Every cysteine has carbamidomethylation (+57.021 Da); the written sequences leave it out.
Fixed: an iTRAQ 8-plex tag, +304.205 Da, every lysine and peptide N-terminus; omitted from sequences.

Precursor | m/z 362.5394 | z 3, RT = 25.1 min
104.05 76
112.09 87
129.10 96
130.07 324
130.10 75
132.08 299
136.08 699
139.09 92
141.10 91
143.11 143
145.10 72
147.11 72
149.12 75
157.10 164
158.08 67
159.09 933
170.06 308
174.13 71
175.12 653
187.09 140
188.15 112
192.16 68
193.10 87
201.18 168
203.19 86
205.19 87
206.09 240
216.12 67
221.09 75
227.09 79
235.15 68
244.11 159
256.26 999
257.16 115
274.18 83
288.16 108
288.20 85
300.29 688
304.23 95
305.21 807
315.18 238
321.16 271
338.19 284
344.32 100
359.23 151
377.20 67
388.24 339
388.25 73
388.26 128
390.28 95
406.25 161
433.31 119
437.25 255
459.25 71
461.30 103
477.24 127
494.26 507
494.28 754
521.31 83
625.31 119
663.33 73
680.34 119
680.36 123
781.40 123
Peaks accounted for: 175.12 y1 +R; 274.18 y2 +V; 437.25 y3 +Y; 494.28 y4 +G; 625.31 y5 +M; 461.30 b2 +GV; 257.16 y2-NH3; 477.24 y4-NH3; 433.31 a2; 104.05 M immonium; 136.08 Y immonium; 305.21 cleaved tag
Interpretation: GVMGYVR [almost certain]
Calculated mass: 1084.6006 Da
Explained intensity: 29%
Protein: IRF tryptophan pentad repeat domain-containing protein (IRF3, A0ABI7ZN67)
Location: 255-261
Observed mass: 1084.596 Da
Order not fixed by the main ion series: G1-V2

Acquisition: Organism of origin: Felis catus. Recorded for this sample: time: 7 days post-infection. Digestion enzyme: trypsin. Spectra were acquired on TripleTOF 5600.